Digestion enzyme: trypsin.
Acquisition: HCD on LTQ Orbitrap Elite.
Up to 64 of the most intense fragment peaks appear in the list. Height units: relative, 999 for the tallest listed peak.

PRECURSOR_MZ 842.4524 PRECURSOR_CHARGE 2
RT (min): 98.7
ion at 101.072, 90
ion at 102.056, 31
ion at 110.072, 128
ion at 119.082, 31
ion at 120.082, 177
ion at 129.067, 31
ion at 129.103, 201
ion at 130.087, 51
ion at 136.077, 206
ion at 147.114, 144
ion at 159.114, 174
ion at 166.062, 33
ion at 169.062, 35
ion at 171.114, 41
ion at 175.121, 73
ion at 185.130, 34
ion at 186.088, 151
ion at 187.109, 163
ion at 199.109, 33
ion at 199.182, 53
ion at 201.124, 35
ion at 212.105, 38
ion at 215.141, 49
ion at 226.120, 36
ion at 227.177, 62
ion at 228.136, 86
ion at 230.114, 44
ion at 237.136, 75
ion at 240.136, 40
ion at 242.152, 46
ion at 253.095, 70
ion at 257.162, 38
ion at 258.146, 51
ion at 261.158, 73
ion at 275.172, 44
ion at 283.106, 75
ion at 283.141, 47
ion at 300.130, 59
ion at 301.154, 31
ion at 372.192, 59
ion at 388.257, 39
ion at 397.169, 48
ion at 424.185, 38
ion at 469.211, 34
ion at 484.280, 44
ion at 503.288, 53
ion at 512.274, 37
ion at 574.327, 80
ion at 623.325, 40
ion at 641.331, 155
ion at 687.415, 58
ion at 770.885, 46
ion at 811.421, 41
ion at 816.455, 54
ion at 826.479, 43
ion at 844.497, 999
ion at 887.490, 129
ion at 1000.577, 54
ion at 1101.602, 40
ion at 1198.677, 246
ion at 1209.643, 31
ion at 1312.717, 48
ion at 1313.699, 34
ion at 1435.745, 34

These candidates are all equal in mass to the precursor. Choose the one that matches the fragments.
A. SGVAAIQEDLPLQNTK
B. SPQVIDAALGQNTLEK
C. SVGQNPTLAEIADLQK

C = SVGQNPTLAEIADLQK.

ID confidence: confident
Marked peaks:
147.114,y1
275.172,y2
388.257,y3
503.288,y4
574.327,y5
687.415,y6
816.455,y7
887.490,y8
1000.577,y9
1101.602,y10
1198.677,y11
1312.717,y12
187.109,b2
372.192,b4
129.103,y1-H2O
130.087,y1-NH3
257.162,y2-H2O
258.146,y2-NH3
226.120,b3-H2O
469.211,b5-NH3
159.114,a2
300.130,int GQN
512.274,int PTLAE
101.072,imm Q
102.056,imm E